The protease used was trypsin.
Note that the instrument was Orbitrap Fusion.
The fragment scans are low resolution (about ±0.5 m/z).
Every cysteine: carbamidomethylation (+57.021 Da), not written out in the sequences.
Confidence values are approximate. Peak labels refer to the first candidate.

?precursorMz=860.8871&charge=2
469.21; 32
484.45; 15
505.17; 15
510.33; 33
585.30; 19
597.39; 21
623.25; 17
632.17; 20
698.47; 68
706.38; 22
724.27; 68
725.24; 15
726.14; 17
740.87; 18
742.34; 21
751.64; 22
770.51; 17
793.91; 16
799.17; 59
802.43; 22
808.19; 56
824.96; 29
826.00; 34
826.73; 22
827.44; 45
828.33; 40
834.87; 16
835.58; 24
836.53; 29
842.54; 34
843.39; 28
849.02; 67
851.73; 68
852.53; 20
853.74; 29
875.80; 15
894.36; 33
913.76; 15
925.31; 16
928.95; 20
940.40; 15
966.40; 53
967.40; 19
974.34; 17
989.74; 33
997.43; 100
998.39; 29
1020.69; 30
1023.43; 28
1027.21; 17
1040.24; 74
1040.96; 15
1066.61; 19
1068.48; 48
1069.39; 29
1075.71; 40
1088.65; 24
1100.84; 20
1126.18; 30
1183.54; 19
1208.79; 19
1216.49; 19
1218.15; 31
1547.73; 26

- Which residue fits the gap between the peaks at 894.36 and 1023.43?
  The gap equals 129.07 and corresponds to glutamate (E), which has a residue mass of 129.04.

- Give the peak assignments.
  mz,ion
997.43,y8
724.27,b6
851.73,prec-H2O²⁺
698.47,y5
1068.48,y9
827.44,y6
894.36,b8
469.21,y3
998.39,y8 isotope
1069.39,y9 isotope
1023.43,b9
597.39,y4
725.24,b6 isotope
940.40,y7

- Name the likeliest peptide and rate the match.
  TCEDFAGLETQFFR, probability 0.99

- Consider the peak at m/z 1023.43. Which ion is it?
  The ion b9 accounts for m/z 1023.43: the first 9 residues (TCEDFAGLE), charge 1+.

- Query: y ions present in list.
  y3, y4, y5, y6, y7, y8 and y9.